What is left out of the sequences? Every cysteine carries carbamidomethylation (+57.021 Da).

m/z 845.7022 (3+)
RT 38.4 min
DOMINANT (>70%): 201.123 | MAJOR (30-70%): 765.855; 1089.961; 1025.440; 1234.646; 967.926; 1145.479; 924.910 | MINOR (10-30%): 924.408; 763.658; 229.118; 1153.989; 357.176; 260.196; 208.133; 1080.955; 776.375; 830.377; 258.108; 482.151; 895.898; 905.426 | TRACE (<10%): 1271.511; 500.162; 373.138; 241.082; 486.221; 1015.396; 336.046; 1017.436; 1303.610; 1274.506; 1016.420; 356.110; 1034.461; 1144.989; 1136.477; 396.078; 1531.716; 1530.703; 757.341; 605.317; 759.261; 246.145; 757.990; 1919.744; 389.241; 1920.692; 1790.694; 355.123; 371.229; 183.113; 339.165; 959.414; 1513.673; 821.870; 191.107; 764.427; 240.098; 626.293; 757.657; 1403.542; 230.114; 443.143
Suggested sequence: DIQEDSGMEPRNEEEGNSEEIK [99%]
Modifications: none | Formula: C100H159N29O46S | Cleavages seen: 14 of 21 | Taxon: Homo sapiens | Observed mass: 2534.085 Da
Interpreted peaks:
y2 +IK: 260.20
y3 +E: 389.24
y5 +SE: 605.32
y7 +GN: 776.38
y8 +E: 905.43
y9 +E: 1034.46
y13: 1530.70
y13^2: 765.86
y14^2 +E: 830.38
y15^2 +M: 895.90
y16^2 +G: 924.41
y17^2 +S: 967.93
y18^2 +D: 1025.44
y19^2 +E: 1089.96
y20^2 +Q: 1153.99
b2 +DI: 229.12
b3 +Q: 357.18
b4 +E: 486.22
y3-H2O: 371.23
y9-NH3: 1017.44
y13-NH3: 1513.67
y13-NH3^2: 757.34
y14-NH3^2: 821.87
y17-NH3^2: 959.41
y18-H2O^2: 1016.42
y19-H2O^2: 1080.96
y20-H2O^2: 1144.99
b3-H2O: 339.17
a2: 201.12
internal QE-CO: 230.11
internal QE-H2O: 240.10
internal QE: 258.11
internal QED-H2O: 355.12
internal QED: 373.14
internal PRNEE: 626.29
y16^2+i: 924.91
y13+i: 1531.72

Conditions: The sample derives from Homo sapiens. Experimental condition: strain: U2OS; treatment: hydroxyurea; time: 24 h; extract: His10-SUMO-2 conjugate purification (denaturing). Proteins were subjected to digestion with trypsin. Fragmentation by HCD.